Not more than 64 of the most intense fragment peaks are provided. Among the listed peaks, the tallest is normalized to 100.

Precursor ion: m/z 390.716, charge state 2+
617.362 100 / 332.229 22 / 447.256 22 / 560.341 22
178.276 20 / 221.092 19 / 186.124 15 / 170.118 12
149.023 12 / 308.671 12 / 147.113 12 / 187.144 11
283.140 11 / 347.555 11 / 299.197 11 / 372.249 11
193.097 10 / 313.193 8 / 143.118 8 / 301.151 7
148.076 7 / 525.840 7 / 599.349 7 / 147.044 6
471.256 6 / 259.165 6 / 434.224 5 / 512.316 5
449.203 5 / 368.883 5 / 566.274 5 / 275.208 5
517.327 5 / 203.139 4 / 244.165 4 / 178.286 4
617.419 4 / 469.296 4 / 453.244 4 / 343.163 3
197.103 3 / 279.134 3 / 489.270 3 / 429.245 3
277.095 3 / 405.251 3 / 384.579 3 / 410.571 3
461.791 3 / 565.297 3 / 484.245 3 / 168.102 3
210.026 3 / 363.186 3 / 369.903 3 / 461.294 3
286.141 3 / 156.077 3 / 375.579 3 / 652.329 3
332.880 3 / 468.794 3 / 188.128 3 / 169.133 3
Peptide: YGLDGKK (confident)
PTMs: none; Explained intensity: 48%; Cleavages seen: 6 of 6; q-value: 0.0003; Protein's organism: Homo sapiens
Fragment assignments:
617.36 y6
332.23 y3
447.26 y4
560.34 y5
221.09 b2
186.12 internal GK
147.11 y1
193.10 a2
301.15 internal DGK
599.35 y6-H2O
449.20 b4
275.21 y2
343.16 internal GLDG
429.25 y4-H2O
286.14 internal GLD

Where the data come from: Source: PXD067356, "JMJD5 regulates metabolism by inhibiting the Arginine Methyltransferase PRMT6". The study covers Homo sapiens and Mus musculus. The sample: genotype: JMJD5 wild type. Digest: trypsin. MS/MS on Orbitrap Fusion Lumos, fragmentation by HCD.